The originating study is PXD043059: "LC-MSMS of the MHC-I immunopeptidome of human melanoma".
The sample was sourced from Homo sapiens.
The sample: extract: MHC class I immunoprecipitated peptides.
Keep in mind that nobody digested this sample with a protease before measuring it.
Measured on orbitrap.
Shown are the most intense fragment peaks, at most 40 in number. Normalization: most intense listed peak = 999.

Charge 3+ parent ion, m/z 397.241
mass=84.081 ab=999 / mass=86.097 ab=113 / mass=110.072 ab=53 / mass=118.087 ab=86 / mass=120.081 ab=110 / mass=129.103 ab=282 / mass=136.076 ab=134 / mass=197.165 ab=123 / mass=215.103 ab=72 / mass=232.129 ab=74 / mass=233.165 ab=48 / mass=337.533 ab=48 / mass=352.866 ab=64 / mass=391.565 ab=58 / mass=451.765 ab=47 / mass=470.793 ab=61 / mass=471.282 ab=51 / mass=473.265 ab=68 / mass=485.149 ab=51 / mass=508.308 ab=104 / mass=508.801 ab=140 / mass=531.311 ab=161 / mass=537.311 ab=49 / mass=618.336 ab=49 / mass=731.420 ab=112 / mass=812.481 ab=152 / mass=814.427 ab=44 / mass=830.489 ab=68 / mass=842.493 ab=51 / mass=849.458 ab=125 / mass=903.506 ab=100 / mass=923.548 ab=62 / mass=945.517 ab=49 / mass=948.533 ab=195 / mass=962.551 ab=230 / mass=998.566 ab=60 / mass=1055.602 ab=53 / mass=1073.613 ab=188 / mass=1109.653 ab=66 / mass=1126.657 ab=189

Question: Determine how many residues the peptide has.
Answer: 10 residues long.

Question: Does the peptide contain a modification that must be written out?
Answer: None to report.

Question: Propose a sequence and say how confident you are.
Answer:
1) KLFDRAKVNV	very strong

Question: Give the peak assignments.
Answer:
mz,ion
84.081,Imm-K-NH3
948.533,y8
531.311,y9++
86.097,Imm-L/I
731.420,b6
120.081,Imm-F
118.087,y1
232.129,y2
215.103,y2-NH3
470.793,b8-H2O++
391.565,p-NH3+++
1055.602,b9-NH3
471.282,b8-NH3++
842.493,b7-NH3

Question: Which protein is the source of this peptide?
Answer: Ras GTPase-activating-like protein IQGAP1 (IQGAP1, P46940), residues 1634 to 1643.

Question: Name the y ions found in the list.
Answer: y1, y2, y8 and y9.

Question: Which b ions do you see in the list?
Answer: b6.